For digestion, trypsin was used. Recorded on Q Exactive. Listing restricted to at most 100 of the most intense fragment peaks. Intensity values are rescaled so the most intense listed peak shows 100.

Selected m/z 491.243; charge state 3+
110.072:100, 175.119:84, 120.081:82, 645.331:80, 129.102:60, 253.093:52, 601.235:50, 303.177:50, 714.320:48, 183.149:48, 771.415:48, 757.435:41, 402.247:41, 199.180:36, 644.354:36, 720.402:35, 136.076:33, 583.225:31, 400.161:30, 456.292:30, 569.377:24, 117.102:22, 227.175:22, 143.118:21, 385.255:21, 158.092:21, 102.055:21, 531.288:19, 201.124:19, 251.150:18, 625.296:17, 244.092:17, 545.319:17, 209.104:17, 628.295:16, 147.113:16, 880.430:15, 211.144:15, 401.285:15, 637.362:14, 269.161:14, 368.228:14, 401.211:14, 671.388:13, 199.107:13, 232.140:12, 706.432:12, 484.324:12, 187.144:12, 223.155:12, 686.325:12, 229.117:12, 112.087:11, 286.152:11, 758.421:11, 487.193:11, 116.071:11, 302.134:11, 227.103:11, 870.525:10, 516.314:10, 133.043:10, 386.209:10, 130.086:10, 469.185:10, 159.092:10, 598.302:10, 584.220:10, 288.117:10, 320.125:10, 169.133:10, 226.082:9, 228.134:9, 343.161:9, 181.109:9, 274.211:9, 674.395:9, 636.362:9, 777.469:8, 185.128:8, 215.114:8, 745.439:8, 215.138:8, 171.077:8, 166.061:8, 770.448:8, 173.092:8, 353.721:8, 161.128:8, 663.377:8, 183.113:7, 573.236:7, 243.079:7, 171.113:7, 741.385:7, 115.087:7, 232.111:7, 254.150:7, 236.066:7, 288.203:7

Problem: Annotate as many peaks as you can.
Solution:
175.119  y1 +R
232.140  y2 +G
303.177  y3 +A
402.247  y4 +V
531.288  y5 +E
645.331  y6 +N
758.421  y7 +L
253.093  b2 +DH
400.161  b3 +F
487.193  b4 +S
601.235  b5 +N
714.320  b6 +I
158.092  y1-NH3
215.114  y2-NH3
286.152  y3-NH3
741.385  y7-NH3
469.185  b4-H2O
583.225  b5-H2O
686.325  a6
228.134  internal VAG
343.161  internal NEV
102.055  Imm-E
110.072  Imm-H
112.087  Imm-R-NH3
120.081  Imm-F

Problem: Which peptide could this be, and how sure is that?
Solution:
1. DHFSNILNEVAGR (0.90)

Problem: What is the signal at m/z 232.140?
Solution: The signal at m/z 232.140 is annotated y2: the last 2 residues (GR), charge 1+.

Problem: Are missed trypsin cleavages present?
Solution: No, none.